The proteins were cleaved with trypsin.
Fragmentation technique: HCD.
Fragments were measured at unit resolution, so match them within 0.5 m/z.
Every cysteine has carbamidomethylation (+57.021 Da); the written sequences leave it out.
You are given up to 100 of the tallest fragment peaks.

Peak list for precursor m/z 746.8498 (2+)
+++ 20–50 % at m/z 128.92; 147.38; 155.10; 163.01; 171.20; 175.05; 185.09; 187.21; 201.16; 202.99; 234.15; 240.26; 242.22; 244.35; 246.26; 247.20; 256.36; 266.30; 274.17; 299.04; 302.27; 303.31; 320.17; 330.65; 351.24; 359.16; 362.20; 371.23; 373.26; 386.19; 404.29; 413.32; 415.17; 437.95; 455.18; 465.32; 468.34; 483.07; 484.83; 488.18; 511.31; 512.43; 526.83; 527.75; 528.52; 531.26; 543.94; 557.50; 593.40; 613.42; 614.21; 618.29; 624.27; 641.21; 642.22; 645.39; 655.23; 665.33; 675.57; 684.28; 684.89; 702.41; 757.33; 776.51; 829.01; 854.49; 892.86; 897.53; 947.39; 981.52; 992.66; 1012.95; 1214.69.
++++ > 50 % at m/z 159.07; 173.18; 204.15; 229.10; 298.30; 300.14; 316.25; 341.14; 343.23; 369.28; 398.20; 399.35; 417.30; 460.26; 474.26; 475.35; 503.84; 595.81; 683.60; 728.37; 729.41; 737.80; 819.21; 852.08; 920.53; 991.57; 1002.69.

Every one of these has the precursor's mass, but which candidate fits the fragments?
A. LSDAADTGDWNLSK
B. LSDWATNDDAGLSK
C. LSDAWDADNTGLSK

Answer: B

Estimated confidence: firm
Interpreted peaks: 159.07 (immonium W), 173.18 (a2), 201.16 (b2), 234.15 (y2), 316.25 (b3), 404.29 (y4), 475.35 (y5), 737.80 (prec-H2O 2+), 920.53 (y9), 991.57 (y10), 992.66 (y10 13C)